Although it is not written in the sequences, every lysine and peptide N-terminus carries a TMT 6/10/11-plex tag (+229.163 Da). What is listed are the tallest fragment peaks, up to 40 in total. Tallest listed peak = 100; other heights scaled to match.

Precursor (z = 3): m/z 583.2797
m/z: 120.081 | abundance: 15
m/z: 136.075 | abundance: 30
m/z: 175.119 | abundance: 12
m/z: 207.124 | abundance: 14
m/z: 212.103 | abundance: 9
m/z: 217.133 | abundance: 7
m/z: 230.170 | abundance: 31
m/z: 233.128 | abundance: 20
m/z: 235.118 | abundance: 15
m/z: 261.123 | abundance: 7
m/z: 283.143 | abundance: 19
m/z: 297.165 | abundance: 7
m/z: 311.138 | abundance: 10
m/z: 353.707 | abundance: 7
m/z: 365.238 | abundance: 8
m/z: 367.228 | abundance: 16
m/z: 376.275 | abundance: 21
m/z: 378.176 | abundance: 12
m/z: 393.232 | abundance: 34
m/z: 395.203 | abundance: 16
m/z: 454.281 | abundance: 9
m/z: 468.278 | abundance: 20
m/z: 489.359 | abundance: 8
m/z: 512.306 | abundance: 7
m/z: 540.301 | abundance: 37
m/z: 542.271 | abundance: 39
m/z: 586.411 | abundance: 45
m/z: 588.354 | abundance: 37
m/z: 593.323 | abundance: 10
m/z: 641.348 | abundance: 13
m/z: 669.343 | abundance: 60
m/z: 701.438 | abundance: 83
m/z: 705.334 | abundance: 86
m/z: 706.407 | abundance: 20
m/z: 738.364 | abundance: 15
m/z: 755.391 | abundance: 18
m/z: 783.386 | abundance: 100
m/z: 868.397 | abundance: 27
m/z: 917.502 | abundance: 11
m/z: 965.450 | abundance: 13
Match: YFENPYYFYGR (99%)
Mods: only the fixed ones | Mass error: -4.1 ppm | Matched intensity: 64% | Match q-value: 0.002 | Taxon: Drosophila melanogaster | Precursor neutral mass: 1746.817 Da
Interpreted peaks: b4 (783.39); y5 (705.33); b3 (669.34); y4 (542.27); b2 (540.30); b1 (393.23); whole tag (230.17); imm Y (136.08); y6 (868.40); int(PY-CO) (233.13); int(YF-CO) (283.14); a4 (755.39); y3 (395.20); imm F (120.08); y7 (965.45); a3 (641.35); y3-NH3 (378.18); y1 (175.12); int(YF) (311.14); int(NP) (212.10); a1 (365.24); a2 (512.31); int(PY) (261.12)

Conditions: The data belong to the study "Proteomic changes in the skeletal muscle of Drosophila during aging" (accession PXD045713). organism=Drosophila melanogaster. Protein digestion was performed with trypsin. Recorded with HCD fragmentation (instrument: Orbitrap Fusion).